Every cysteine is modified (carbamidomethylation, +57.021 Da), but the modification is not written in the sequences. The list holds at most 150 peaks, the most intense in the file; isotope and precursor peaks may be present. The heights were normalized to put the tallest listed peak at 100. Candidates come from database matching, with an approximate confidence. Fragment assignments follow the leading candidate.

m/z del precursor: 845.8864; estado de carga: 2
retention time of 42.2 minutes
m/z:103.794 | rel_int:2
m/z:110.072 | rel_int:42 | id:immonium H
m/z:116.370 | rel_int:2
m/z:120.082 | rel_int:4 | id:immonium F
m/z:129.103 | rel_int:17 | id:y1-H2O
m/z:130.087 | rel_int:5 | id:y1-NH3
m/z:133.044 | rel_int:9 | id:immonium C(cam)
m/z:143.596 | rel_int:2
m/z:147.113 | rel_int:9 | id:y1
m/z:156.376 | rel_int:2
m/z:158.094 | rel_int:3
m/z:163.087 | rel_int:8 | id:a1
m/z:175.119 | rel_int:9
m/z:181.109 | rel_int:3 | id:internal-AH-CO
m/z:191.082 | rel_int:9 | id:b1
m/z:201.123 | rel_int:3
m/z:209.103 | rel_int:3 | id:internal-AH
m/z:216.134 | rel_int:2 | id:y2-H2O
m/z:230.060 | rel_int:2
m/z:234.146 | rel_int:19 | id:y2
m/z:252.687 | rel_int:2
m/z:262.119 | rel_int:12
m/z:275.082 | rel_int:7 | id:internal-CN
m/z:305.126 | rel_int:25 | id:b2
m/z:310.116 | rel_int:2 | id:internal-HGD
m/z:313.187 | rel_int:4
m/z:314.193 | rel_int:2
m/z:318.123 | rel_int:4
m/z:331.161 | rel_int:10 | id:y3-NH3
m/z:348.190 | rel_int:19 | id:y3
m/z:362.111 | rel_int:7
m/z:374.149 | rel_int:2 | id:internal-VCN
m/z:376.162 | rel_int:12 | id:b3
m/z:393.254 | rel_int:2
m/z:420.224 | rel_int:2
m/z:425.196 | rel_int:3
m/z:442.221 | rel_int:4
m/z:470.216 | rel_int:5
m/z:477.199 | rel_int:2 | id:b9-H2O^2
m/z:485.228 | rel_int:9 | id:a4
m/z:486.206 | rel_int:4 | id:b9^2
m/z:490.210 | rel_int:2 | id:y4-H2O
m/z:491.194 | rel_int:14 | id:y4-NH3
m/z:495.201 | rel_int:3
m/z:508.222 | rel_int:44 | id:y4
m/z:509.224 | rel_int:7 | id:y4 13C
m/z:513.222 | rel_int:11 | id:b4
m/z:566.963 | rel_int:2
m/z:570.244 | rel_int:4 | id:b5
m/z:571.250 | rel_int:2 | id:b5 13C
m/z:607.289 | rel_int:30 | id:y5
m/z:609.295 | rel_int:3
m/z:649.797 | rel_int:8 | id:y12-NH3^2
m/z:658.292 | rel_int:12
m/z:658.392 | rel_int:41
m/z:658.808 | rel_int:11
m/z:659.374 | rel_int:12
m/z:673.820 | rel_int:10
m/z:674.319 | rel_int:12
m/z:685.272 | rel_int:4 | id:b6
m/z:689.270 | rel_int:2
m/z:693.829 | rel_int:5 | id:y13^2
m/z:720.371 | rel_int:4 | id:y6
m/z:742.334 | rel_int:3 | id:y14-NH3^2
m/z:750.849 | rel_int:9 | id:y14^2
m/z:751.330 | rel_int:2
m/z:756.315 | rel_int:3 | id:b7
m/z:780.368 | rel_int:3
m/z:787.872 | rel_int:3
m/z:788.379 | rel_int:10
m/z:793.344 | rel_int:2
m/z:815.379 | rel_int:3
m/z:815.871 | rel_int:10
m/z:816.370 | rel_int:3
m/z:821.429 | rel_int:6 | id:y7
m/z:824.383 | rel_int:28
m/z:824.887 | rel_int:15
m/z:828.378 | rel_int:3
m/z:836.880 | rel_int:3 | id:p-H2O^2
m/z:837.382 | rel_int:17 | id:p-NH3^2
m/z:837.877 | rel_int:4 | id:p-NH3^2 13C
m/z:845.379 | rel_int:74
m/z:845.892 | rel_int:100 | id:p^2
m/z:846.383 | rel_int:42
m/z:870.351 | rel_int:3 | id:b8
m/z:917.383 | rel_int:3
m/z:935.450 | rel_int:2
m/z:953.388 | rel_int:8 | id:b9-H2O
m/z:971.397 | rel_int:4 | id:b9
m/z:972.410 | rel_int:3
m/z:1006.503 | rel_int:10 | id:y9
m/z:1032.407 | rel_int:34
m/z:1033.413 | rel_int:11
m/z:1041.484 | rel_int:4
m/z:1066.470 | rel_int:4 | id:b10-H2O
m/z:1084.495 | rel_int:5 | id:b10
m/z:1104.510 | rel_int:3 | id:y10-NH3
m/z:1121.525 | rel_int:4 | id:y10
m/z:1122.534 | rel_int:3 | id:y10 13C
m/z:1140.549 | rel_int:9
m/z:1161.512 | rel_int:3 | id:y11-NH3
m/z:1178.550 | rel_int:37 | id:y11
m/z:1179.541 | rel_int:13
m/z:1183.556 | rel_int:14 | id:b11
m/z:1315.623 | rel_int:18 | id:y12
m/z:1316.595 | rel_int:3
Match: (+43.01)-FNAHGDANTIVCNSK (highly likely, 85%); alternatively other (less likely, 15%)
Chemical formula: C69H107N23O25S | Calculated mass: 1689.7529 Da | Explained intensity: 57% | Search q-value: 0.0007 | Source protein: Galectin-1 (LGALS1, P09382) | Organism: Homo sapiens | Order not fixed by the main ion series: none

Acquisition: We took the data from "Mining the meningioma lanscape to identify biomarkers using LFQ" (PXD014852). The analysed material came from Homo sapiens. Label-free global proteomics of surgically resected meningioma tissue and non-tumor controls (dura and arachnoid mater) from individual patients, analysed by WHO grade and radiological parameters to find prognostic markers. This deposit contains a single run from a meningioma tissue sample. Sample conditions: material: brain tumor tissue; clinical group: meningioma. Cleavage enzyme: trypsin. Run on Q Exactive, fragmented with HCD.